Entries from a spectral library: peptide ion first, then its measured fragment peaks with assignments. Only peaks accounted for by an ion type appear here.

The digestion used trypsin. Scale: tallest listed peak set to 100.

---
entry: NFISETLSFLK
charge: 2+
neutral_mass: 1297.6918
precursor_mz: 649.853
peak_list:
  - [120.079, 64, "immonium F"]
  - [147.112, 18, "y1"]
  - [201.124, 12, "internal IS"]
  - [215.138, 5, "internal TL"]
  - [234.125, 100, "a2"]
  - [260.199, 6, "y2"]
  - [262.119, 40, "b2"]
  - [375.206, 17, "b3"]
  - [407.266, 8, "y3"]
  - [494.294, 11, "y4"]
  - [607.374, 11, "y5"]
  - [708.424, 12, "y6"]
  - [837.463, 13, "y7"]
  - [924.504, 93, "y8"]
  - [1037.590, 55, "y9"]
Estimated confidence: almost certain

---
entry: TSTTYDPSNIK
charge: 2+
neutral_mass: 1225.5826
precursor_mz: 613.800
peak_list:
  - [136.074, 17, "immonium Y"]
  - [161.091, 25, "a2"]
  - [171.079, 26, "b2-H2O"]
  - [189.085, 20, "b2"]
  - [203.103, 10, "internal TT"]
  - [272.122, 15, "b3-H2O"]
  - [299.134, 9, "internal PSN"]
  - [412.220, 9, "internal PSNI"]
  - [461.263, 4, "y4"]
  - [558.325, 100, "y5"]
  - [673.348, 35, "y6"]
  - [819.372, 4, "y7-NH3"]
  - [836.415, 38, "y7"]
  - [937.466, 30, "y8"]
  - [1020.493, 4, "y9-H2O"]
  - [1038.510, 20, "y9"]
  - [1125.527, 4, "y10"]
Estimated confidence: almost certain

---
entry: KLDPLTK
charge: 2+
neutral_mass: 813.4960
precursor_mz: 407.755
peak_list:
  - [147.111, 87, "y1"]
  - [248.160, 37, "y2"]
  - [340.188, 20, "b3-NH3"]
  - [357.213, 32, "b3"]
  - [458.299, 91, "y4"]
  - [573.329, 47, "y5"]
  - [668.395, 13, "b6"]
  - [686.412, 100, "y6"]
Estimated confidence: almost certain